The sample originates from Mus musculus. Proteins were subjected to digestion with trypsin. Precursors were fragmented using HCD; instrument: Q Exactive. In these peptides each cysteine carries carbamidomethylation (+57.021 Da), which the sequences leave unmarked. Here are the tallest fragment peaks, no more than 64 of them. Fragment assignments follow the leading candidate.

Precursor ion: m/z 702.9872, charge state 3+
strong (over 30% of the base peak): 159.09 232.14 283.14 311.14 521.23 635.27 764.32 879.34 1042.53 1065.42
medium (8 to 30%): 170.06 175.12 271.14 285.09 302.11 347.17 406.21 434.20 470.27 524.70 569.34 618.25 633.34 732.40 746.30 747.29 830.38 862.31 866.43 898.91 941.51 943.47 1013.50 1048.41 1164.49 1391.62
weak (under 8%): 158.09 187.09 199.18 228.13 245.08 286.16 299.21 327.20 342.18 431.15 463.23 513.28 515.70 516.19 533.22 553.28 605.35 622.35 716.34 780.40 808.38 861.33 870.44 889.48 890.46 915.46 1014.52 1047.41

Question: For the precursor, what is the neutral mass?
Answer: A neutral mass of 2105.940 Da follows from (m/z − 1.00728) × 3.

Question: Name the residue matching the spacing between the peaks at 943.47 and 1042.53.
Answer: The observed gap, 99.06, agrees with the residue mass of valine (V), 99.07.

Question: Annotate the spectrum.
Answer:
y1	175.12
y2	232.14
y3	347.17
y4	434.20
y5	521.23
y6	635.27
y7	764.32
y8	879.34
y9	1065.42
y9++	533.22
y10	1164.49
y13	1391.62
y15++	898.91
b2	311.14
b4	716.34
b6	830.38
b7	943.47
b8	1042.53
y1-NH3	158.09
y6-NH3	618.25
y7-H2O	746.30
y7-NH3	747.29
y8-H2O	861.33
y8-NH3	862.31
y9-H2O	1047.41
y9-NH3	1048.41
y9-NH3++	524.70
y14-H2O++	808.38
b7-H2O++	463.23
a2	283.14
int(GGL)	228.13
int(DE)	245.08
int(VW)	286.16
int(WD)	302.11
int(GGLV)	327.20
int(YK[GG])	406.21
int(WDE)	431.15
int(K[GG]GGL)	470.27
imm(W)	159.09

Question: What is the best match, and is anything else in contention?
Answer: YFYK[GG]GGLVWDENSSDGR
Assignment confidence: high
Not ruled out: -

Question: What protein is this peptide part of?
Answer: Dual specificity protein kinase CLK3 (Clk3, O35492), residues 406 to 422.

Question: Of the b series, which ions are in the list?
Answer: b2, b4, b6, b7 and b8.

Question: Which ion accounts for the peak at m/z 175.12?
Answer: The ion y1 accounts for m/z 175.12: the last residue (R), charge 1+.